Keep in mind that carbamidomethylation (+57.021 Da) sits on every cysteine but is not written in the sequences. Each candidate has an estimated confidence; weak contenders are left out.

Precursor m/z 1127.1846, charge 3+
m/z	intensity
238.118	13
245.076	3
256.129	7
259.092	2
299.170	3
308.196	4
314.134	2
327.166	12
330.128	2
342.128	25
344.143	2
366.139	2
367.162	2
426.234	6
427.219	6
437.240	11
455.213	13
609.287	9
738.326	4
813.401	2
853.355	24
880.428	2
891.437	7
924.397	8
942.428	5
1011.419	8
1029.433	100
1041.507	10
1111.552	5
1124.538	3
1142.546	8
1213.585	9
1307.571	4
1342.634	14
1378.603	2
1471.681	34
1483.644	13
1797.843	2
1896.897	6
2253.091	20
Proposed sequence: LGLGIDEDEVTAEEPSAAVPDEIPPLEGDEDAS
ID confidence: 90%
PTMs: none
Calculated monoisotopic mass: 3378.5362 Da
Cleavages seen: 10 of 32
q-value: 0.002
Source protein: Heat shock protein HSP 90-beta (Hsp90ab1, P11499)
Species: Mus musculus
Precursor neutral mass: 3378.532 Da
Termini: one end was not made by the enzyme
What each peak is:
238.118 internal PSA-H2O
245.076 internal DE
256.129 internal PSA
259.092 internal EE
308.196 internal IPP
314.134 internal EPS
327.166 internal PSAA
330.128 internal AEE
342.128 internal PDE
344.143 internal DEV
426.234 internal PSAAV
437.240 internal EIPP
455.213 internal PDEI
609.287 internal PPLEGD
813.401 b8
942.428 b9
1011.419 y10-H2O
1029.433 y10
1041.507 b10
1124.538 b11-H2O
1142.546 b11
1213.585 b12
1342.634 b13
1471.681 b14
1483.644 y14
1797.843 b18
1896.897 b19

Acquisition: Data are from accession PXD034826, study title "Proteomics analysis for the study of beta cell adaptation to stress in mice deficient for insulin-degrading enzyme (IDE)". Organism: Mus musculus. The digesting enzyme was trypsin. Acquisition instrument: timsTOF. Fragment m/z values are singly charged equivalents where a charge could be assigned, and as recorded otherwise.